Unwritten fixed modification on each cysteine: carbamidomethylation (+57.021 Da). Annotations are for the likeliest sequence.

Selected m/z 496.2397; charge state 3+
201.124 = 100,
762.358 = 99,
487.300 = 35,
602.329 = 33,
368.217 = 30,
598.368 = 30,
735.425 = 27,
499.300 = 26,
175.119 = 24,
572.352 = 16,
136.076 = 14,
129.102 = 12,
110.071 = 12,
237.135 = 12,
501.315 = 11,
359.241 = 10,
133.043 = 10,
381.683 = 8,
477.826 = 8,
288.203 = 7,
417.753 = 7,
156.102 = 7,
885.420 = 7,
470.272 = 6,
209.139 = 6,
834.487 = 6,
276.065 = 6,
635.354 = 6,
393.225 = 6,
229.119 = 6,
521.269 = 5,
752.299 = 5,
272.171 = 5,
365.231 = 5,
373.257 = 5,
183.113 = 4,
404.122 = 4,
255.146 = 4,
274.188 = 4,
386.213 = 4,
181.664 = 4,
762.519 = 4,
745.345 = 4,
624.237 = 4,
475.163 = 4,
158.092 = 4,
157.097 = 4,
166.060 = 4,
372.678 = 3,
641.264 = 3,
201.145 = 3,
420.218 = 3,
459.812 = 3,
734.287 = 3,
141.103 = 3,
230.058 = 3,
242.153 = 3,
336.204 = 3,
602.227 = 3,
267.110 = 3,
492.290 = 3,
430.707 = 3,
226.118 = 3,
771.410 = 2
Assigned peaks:
175.119	y_1 +R
274.188	y_2 +V
373.257	y_3 +V
501.315	y_4 +Q
572.352	y_5 +A
267.110	b_2 +EH
624.237	b_6
752.299	b_7 +Q
158.092	y_1-NH3
734.287	b_7-H2O
110.071	immonium H
136.076	immonium Y
Peptide matches: {"EHNGADQYAQVVR": "99%"}
Calculated monoisotopic mass: 1485.6961 Da
Mass error: +0.8 ppm
Cleavages seen: 8 of 12
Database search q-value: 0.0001
Source protein: Methyltransferase type 11 domain-containing protein (Rv1597, O06593)
Position in protein: 161-173
Taxon: Mycobacterium tuberculosis
Precursor neutral mass: 1485.697 Da
Probable co-eluting peptide: GVVHVINPR (2+), giving b_2 157.097, y_2 272.171, y_3 386.213, b_4 393.225, y_4 499.300, y_5 598.368, y_6 735.425

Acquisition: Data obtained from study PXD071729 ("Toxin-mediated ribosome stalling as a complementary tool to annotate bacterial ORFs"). Species: Mycobacterium tuberculosis H37Rv. The peptides come from proteins digested with trypsin. Measured on Orbitrap Eclipse.